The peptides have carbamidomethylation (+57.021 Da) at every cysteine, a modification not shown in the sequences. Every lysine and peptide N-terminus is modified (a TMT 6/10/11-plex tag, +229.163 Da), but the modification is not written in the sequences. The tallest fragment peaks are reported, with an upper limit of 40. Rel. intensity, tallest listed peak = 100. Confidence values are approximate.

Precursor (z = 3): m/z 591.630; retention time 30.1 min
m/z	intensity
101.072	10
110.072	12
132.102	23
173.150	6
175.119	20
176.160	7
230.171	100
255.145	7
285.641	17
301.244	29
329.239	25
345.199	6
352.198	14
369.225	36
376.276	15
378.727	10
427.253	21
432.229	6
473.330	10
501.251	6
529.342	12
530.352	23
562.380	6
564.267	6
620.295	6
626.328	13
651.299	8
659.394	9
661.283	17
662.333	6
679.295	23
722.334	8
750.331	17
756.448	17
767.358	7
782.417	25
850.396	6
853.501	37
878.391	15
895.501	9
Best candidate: DSCSAQLGVQEPPR
How sure: 90%
Modified residues: only the fixed ones
Elemental formula: C70[13C]4H122N21[15N]O26S
Theoretical neutral mass: 1771.8726 Da
Explained intensity: 54%
Bonds covered: 9 of 13
Taxon: Mus musculus
Order not fixed by the main ion series: C3-S4, G8-V9, Q10-E11
Fragment assignments:
y1 175.12
y3 369.23
y5 626.33
y7 782.42
y8 895.50
b1 345.20
b2 432.23
b4 679.30
b5 750.33
b6 878.39
y2-NH3 255.15
y3-NH3 352.20
y12-H2O++ 662.33
b4-H2O 661.28
a3 564.27
a4 651.30
a5 722.33
a6 850.40
Q immonium 101.07
cleaved tag 230.17

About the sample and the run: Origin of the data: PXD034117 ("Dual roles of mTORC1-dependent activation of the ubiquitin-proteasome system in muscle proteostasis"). The biological source of the sample is Mus musculus. The sample: material: skeletal muscle. The protein sample was treated with trypsin for digestion. Tandem mass spectra were obtained on Q Exactive HF.